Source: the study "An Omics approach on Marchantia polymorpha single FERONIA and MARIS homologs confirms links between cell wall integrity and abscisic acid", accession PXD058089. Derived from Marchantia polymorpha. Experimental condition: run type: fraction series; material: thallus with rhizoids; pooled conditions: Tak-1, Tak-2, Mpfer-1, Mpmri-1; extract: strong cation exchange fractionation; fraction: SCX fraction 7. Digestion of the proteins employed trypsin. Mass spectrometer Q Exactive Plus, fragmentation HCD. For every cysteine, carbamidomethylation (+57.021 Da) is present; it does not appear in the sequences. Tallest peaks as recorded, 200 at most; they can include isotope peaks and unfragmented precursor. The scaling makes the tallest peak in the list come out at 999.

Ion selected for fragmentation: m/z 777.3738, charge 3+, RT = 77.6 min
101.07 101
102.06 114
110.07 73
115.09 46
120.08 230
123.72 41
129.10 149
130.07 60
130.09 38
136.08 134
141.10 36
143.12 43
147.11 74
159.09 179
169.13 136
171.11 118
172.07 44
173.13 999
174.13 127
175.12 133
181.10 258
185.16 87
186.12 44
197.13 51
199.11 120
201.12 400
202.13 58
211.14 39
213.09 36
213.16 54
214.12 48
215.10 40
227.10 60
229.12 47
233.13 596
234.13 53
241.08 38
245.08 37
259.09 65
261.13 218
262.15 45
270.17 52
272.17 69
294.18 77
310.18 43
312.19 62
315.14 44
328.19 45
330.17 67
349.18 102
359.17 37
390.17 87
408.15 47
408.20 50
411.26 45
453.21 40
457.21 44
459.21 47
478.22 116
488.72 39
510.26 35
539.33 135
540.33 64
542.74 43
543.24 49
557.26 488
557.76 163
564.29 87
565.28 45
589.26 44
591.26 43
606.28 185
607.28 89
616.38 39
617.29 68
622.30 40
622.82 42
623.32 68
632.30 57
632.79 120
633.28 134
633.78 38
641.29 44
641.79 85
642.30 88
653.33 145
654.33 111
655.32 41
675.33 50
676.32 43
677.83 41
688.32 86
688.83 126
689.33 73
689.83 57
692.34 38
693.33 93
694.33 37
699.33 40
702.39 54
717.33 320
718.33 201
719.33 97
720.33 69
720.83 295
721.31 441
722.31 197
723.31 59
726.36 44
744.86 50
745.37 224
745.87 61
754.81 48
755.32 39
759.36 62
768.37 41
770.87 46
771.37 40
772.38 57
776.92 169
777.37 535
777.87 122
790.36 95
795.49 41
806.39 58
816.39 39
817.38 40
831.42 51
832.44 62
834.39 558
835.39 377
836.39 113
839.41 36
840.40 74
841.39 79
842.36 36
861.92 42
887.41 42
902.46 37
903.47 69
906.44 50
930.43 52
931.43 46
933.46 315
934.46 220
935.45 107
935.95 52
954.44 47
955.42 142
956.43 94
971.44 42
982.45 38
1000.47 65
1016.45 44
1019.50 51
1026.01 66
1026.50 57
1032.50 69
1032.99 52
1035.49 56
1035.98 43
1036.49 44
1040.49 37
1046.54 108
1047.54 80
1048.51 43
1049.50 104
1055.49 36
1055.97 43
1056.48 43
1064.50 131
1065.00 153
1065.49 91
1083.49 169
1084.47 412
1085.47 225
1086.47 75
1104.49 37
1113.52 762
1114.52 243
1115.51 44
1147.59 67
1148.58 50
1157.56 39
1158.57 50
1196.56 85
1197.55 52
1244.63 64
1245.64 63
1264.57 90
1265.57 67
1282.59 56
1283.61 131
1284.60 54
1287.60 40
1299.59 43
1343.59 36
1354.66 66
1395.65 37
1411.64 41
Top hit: M[Oxidation]IEESLAWAGIPEDEENKPR
Match confidence: confident, 99%
Competing matches: none
Mods: oxidation on M1
Theoretical neutral mass: 2329.0896 Da
Precursor mass error: +4.3 ppm
Bonds covered: 14 of 19
Source protein: Methyltransferase type 11 domain-containing protein (AXG93_4751s1020, A0A176VE36)
Protein positions: 108-127
Species: Marchantia polymorpha
Neutral mass: 2329.100 Da
Annotated peaks: 175.12 -> y1, 272.17 -> y2, 772.38 -> y6, 887.41 -> y7, 1016.45 -> y8, 1113.52 -> y9, 557.26 -> y9²⁺, 1283.61 -> y11, 1354.66 -> y12, 677.83 -> y12²⁺, 770.87 -> y13²⁺, 806.39 -> y14²⁺, 906.44 -> y16²⁺, 1035.49 -> y18²⁺, 261.13 -> b2, 390.17 -> b3, 790.36 -> b7, 1104.49 -> b10, 1026.50 -> y18-H2O²⁺, 197.13 -> b2-CH4SO, 655.32 -> b6-CH4SO, 726.36 -> b7-CH4SO, 233.13 -> a2, 777.37 -> p³⁺, 315.14 -> int. WAG, 330.17 -> int. ESL, 459.21 -> int. IEES, 102.06 -> Imm-E, 159.09 -> Imm-W, 234.13 -> a2 13C, 557.76 -> y9²⁺ 13C, 771.37 -> y13²⁺ 13C, 1035.98 -> y18²⁺ 13C, 1036.49 -> y18²⁺ 13C2, 1114.52 -> y9 13C